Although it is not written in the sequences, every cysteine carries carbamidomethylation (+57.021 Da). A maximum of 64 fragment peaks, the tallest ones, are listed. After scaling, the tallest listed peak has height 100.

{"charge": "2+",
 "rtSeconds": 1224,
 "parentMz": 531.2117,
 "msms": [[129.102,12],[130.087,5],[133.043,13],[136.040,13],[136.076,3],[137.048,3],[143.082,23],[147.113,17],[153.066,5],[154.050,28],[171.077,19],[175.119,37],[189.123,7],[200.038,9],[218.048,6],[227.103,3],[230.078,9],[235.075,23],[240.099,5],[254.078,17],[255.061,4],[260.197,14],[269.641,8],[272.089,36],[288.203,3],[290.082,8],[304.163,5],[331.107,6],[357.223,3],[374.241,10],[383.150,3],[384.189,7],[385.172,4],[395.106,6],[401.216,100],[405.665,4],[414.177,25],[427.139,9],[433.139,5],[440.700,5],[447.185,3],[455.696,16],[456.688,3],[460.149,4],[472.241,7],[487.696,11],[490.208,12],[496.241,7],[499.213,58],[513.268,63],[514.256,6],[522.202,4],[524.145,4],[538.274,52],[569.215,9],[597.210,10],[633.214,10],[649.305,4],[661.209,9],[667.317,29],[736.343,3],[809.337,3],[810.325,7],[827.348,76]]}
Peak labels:
ion	m/z
Imm-C(cam)	133.043
b(2)-CH4SO	171.077
y(1)	175.119
int PE	227.103
b(2)	235.075
y(4)(2+)	269.641
int CE	290.082
y(2)	304.163
b(5)(2+)	331.107
y(3)-NH3	384.189
b(3)	395.106
y(3)	401.216
y(6)-NH3(2+)	405.665
y(6)(2+)	414.177
int CEH	427.139
y(7)-CH4SO(2+)	455.696
b(4)-CH4SO	460.149
y(7)(2+)	487.696
precursor-CH4SO(2+)	499.213
precursor-H2O(2+)	522.202
b(4)	524.145
y(4)	538.274
b(5)-CH4SO	597.210
a(5)	633.214
y(5)-H2O	649.305
b(5)	661.209
y(5)	667.317
y(6)-H2O	809.337
y(6)-NH3	810.325
y(6)	827.348
Leading candidate: SM(+15.99)CEHPER, probability 0.99
PTMs: oxidation on M2
Chemical formula: C40H64N14O16S2
Theoretical neutral mass: 1060.4066 Da
Precursor mass error: +2.1 ppm
Cleavages seen: 7 of 7
Termini: one end was not made by the enzyme

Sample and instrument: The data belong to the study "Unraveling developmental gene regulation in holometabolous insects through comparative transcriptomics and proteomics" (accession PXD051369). This one is from Bombyx mori. Cryo-milled whole animals lysed in LDS/DTT, short NuPAGE gel run, in-gel trypsin digestion, C18 StageTips; 50 cm C18 nanoLC, Orbitrap Exploris 480, positive mode, top-20 DDA; MaxQuant LFQ. Conditions of this sample: material: whole animal; time: pupa, day 3 post-pupation; stage: pupa. Peptides were generated by digestion with trypsin. Spectra were acquired by HCD fragmentation; the instrument was Orbitrap Exploris 480.